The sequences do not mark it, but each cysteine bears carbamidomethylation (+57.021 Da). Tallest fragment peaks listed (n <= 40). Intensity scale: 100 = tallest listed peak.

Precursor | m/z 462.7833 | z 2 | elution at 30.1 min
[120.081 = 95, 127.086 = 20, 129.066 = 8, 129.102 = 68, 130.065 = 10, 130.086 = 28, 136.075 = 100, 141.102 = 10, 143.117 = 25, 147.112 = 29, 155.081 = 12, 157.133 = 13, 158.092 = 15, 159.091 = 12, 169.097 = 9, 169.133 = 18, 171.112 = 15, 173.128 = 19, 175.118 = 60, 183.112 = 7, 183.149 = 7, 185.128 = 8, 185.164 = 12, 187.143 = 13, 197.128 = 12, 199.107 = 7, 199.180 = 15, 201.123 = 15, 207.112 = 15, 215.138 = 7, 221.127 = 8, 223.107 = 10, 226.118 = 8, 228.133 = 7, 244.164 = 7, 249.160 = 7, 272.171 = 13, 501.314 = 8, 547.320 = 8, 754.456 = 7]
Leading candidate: VAGPVNLVR
Chance of being right: 0.95
Not ruled out: nothing close
Modified residues: none | Molecular formula: C41H73N13O11 | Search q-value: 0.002 | Neutral mass: 923.552 Da | Stretches of unproven order: V1-A2, P4-V5, N6-V8
Peak assignments:
- y1+, 175.118
- y4+, 501.314
- y7+, 754.456
- b2+, 171.112
- b3+, 228.133
- y1-NH3+, 158.092
- a2+, 143.117

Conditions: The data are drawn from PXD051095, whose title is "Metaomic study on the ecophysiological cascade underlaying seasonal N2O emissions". For digestion, trypsin was used. Fragmentation: HCD; instrument: Q Exactive Plus.